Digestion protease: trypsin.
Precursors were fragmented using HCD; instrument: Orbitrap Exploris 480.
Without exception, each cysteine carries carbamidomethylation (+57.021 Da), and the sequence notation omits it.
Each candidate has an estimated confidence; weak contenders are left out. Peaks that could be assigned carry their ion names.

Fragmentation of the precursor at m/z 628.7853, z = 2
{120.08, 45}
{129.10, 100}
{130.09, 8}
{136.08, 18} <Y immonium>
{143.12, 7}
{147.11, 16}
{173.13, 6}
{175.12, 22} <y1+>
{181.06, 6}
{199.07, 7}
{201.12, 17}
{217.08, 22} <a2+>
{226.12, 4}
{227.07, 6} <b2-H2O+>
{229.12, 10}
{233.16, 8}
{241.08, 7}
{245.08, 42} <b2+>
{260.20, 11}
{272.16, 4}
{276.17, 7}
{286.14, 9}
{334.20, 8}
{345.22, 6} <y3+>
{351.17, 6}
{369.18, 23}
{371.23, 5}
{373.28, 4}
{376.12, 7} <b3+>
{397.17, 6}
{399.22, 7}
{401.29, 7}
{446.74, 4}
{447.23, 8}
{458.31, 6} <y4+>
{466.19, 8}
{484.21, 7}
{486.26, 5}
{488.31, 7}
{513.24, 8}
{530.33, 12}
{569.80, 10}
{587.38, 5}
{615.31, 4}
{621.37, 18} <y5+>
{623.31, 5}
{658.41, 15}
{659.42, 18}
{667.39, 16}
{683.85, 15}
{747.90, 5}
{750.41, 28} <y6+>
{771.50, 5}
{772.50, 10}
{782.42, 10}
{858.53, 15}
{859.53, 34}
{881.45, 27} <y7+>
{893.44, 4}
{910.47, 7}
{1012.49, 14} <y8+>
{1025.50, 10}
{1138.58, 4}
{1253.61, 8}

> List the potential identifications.
* DEMMEYLAVR	99%